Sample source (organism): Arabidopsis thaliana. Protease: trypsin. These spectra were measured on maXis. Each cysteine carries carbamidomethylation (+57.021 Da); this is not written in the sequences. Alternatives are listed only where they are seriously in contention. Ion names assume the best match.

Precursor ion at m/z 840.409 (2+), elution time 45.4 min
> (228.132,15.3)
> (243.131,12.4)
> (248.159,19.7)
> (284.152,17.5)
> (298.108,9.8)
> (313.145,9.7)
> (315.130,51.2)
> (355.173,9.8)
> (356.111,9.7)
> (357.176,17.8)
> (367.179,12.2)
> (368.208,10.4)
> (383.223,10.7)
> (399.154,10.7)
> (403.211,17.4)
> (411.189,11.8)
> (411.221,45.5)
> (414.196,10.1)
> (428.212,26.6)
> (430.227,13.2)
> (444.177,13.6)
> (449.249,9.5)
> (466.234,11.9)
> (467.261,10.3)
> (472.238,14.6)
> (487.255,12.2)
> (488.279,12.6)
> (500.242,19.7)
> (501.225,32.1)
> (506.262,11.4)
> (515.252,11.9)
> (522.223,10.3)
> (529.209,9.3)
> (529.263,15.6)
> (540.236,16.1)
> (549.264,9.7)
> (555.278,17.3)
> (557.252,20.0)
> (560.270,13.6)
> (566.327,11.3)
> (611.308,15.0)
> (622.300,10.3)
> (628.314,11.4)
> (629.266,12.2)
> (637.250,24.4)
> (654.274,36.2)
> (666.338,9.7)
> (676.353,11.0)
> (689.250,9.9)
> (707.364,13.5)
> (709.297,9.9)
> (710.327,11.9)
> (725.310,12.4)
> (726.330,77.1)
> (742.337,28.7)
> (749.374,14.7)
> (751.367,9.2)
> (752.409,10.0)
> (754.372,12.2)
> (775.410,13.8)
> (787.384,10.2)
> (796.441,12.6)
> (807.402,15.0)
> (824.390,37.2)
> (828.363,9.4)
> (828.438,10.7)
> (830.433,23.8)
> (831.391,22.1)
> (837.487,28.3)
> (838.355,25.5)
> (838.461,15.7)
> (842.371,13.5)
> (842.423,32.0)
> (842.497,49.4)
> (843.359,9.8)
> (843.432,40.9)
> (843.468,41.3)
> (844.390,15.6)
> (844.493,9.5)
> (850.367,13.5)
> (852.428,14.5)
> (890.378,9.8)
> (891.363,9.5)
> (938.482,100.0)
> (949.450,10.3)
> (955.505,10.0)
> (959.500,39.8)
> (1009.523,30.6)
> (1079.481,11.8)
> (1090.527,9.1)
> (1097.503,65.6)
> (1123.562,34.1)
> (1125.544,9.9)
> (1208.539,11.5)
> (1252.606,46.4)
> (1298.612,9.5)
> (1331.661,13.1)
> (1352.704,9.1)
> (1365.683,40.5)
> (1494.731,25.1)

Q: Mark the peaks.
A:
m/z 248.16: y2
m/z 411.22: y3
m/z 611.31: y5
m/z 726.33: y6
m/z 938.48: y8
m/z 1009.52: y9
m/z 1123.56: y10
m/z 1252.61: y11
m/z 1365.68: y12
m/z 1494.73: y13
m/z 315.13: b3
m/z 428.21: b4
m/z 557.25: b5
m/z 742.34: b7
m/z 709.30: y6-NH3
m/z 298.11: b3-NH3
m/z 411.19: b4-NH3
m/z 540.24: b5-NH3
m/z 654.27: b6-NH3
m/z 725.31: b7-NH3
m/z 824.39: b8-NH3
m/z 529.26: a5
m/z 831.39: parent-H2O²⁺
m/z 357.18: int. LEN
m/z 414.20: int. ENAV

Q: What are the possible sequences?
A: GQELENAVLDAEYTK
Match probability: 99%

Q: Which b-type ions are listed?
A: b3, b4, b5 and b7.

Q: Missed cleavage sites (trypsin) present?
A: No missed cleavages.

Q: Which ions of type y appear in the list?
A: y2, y3, y5, y6, y8, y9, y10, y11, y12 and y13.